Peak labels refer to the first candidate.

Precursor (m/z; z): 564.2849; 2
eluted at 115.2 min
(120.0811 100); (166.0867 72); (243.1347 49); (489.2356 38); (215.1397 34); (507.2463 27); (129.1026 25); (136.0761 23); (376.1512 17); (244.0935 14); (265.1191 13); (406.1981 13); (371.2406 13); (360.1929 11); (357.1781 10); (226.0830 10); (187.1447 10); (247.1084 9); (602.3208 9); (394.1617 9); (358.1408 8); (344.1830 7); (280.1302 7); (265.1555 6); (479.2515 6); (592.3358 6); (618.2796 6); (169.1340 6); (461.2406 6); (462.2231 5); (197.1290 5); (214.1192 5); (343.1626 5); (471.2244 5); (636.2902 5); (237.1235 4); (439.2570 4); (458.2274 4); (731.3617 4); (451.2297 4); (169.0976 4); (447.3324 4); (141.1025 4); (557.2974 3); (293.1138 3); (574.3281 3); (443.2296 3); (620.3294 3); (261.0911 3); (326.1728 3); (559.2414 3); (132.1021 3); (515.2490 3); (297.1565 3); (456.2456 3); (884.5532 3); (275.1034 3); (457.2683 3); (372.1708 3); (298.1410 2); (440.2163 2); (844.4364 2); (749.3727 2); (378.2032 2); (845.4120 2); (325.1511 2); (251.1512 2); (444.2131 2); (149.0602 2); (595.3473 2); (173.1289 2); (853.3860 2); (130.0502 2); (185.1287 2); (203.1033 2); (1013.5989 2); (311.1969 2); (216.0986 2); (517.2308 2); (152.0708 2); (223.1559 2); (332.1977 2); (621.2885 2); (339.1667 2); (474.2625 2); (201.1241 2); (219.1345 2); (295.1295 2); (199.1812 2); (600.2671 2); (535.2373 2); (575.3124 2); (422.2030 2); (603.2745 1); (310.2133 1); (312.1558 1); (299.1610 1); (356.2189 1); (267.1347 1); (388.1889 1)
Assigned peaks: 120.0811 imm. F, 136.0761 imm. Y, 166.0867 y1+, 214.1192 int NV, 215.1397 a2+, 216.0986 int EN-CO, 226.0830 int EN-H2O, 237.1235 int YT-CO, 243.1347 b2+, 244.0935 int EN, 247.1084 int YT-H2O, 265.1191 int YT, 265.1555 y2+, 275.1034 int EY-H2O, 293.1138 int EY, 325.1511 int ENV-H2O, 326.1728 int TIE-H2O, 339.1667 int IEN-H2O, 343.1626 int ENV, 344.1830 int TIE, 357.1781 int IEN, 376.1512 int EYT-H2O, 378.2032 a3+, 388.1889 b3-H2O+, 394.1617 int EYT, 406.1981 b3+, 456.2456 int IENV, 458.2274 int TIEN, 479.2515 a4+, 489.2356 b4-H2O+, 507.2463 b4+, 592.3358 a5+, 602.3208 b5-H2O+, 620.3294 b5+, 731.3617 b6-H2O+, 749.3727 b6+, 845.4120 b7-H2O+
Likeliest peptide: IEYTIENVF
Reliability: 99%
Precursor error: +0.5 ppm
Matched intensity: 70%
Cleavages seen: 7 of 8
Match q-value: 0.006
Species: Homo sapiens
Observed mass: 1126.555 Da

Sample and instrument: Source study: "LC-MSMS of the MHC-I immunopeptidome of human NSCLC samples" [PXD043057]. Sample from Homo sapiens. Recorded for this sample: material: lung tumor tissue; clinical group: non-small cell lung carcinoma; extract: MHC class I immunoprecipitation (W6/32), eluted peptides. Protease treatment was omitted before the peptides were measured. What were the spectra measured on? orbitrap.